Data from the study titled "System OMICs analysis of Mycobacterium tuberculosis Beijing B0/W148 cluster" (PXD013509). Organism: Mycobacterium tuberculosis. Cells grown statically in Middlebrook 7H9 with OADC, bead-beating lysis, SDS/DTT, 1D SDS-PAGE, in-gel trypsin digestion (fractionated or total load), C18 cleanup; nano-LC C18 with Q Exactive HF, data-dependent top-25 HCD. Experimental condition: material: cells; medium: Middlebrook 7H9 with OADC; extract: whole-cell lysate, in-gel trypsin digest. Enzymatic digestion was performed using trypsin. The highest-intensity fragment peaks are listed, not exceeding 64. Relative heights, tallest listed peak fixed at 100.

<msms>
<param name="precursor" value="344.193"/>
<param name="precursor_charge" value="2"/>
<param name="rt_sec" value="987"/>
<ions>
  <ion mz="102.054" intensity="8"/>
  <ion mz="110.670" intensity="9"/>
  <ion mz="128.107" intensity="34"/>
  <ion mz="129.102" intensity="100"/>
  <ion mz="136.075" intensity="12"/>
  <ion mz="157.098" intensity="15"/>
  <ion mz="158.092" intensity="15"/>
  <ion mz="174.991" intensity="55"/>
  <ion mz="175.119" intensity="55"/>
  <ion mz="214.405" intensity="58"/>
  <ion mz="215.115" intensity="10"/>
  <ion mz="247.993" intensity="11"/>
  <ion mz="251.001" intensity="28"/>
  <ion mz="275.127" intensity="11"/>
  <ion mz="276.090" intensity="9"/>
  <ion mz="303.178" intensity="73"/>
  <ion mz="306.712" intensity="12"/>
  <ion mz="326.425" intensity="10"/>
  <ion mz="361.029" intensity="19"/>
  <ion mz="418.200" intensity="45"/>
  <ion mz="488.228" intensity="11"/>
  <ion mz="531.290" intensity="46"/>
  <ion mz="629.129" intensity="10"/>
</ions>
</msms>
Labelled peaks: 129.102 [a(2)], 157.098 [b(2)], 158.092 [y(1)-NH3], 175.119 [y(1)], 215.115 [y(2)-NH3], 303.178 [y(3)], 418.200 [y(4)], 531.290 [y(5)]
Top candidate: GVLDAGR, secure
Calculated mass: 686.3711 Da
Explained intensity: 55%
Measured neutral mass: 686.371 Da
Order not fixed by the main ion series: G1-V2, A5-G6